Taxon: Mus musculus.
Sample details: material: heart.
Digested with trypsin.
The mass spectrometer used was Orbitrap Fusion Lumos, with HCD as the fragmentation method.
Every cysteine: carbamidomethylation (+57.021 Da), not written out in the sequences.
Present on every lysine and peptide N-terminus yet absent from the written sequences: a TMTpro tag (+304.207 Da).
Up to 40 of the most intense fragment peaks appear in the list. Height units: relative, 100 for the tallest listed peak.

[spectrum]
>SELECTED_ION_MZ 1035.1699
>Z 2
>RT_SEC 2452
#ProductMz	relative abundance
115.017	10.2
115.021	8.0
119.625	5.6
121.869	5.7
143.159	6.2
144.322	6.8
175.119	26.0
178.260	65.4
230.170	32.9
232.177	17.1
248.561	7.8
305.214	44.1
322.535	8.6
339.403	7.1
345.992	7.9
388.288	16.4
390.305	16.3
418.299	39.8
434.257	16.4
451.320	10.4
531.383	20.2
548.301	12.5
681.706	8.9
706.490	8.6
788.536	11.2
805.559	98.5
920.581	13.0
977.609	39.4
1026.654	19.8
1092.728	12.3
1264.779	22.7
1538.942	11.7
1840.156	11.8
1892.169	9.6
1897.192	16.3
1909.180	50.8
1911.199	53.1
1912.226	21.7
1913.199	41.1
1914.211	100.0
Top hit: LIKEGDVVKR (confidence 99%)
Modifications: only the fixed ones | Formula: C75[13C]21H168N18[15N]6O24 | Precursor error: +3.0 ppm | Share of listed intensity explained: 41% | Bonds covered: 7 of 9 | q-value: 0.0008 | Protein: ATP synthase F(1) complex subunit alpha, mitochondrial (Atp5f1a, Q03265) | Protein positions: 124-133 | Organism: Mus musculus | Measured neutral mass: 2068.325 Da | Order not shown by the fragments: K3-E4, V8-K9
Peak labels: 805.559 (y4), 305.214 (whole tag), 418.299 (b1), 977.609 (y6), 175.119 (y1), 1264.779 (b6), 531.383 (b2), 1026.654 (prec-NH3²⁺), 390.305 (a1), 920.581 (y5), 1092.728 (b4), 1538.942 (y8), 788.536 (y4-NH3), 706.490 (y3)